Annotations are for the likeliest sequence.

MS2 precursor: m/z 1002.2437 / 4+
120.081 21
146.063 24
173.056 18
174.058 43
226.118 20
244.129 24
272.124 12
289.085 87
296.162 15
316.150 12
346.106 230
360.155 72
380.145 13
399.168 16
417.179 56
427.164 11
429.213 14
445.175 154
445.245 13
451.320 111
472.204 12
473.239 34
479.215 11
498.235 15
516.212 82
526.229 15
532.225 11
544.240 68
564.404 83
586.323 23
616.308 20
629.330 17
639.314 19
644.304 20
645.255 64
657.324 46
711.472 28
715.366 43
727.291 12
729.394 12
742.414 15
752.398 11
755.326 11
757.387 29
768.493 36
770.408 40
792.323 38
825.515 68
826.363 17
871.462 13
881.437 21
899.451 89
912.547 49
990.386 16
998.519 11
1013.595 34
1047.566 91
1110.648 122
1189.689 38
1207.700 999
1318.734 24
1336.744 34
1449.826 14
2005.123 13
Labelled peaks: 451.320 = y_1 +K(tmtpro), 564.404 = y_2 +L, 711.472 = y_3 +F, 768.493 = y_4 +G, 825.515 = y_5 +G, 912.547 = y_6 +S, 1013.595 = y_7 +T, 1110.648 = y_8 +P, 1207.700 = y_9 +P, 1336.744 = y_10 +E, 1449.826 = y_11 +L, 174.058 = b_1 +(ac)-M, 289.085 = b_2 +D, 346.106 = b_3 +G, 445.175 = b_4 +V, 516.212 = b_5 +A, 645.255 = b_6 +E, 792.323 = b_7 +F, 1189.689 = y_9-H2O, 1318.734 = y_10-H2O, 427.164 = b_4-H2O, 990.386 = b_9-H2O, 146.063 = a_1, 417.179 = a_4, 173.056 = internal DG, 272.124 = internal DGV, 296.162 = internal PPT, 316.150 = internal VSE, 360.155 = internal PFD, 380.145 = internal SEY, 429.213 = internal PSPF, 473.239 = internal PFDL, 479.215 = internal SEYV, 544.240 = internal PSPFD, 586.323 = internal PFDLL, 657.324 = internal PSPFDL, 715.366 = internal PFDLLE, 120.081 = imm(F)
Rank 1: (ac)-MDGVAEFSEYVSETVDVPSPFDLLEPPTSGGFLK(tmtpro) - 99%
Modified residues: acetylation on the N-terminus and a TMTpro tag on K34 | Intensity explained: 83% | Bond coverage: 18 of 33 | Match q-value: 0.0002 | Measured neutral mass: 4004.946 Da | Residues the ladder does not order: S8-L23

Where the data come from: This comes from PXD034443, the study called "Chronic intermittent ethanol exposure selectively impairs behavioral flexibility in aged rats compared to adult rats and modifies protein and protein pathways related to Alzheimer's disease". The sample is from Rattus norvegicus. Sample conditions: material: hippocampus; time: aged (70 weeks old at start); tmt mix: ethanol gavage and water gavage rats; fraction: 22. Digestion protease: trypsin. Data were collected on Q Exactive HF.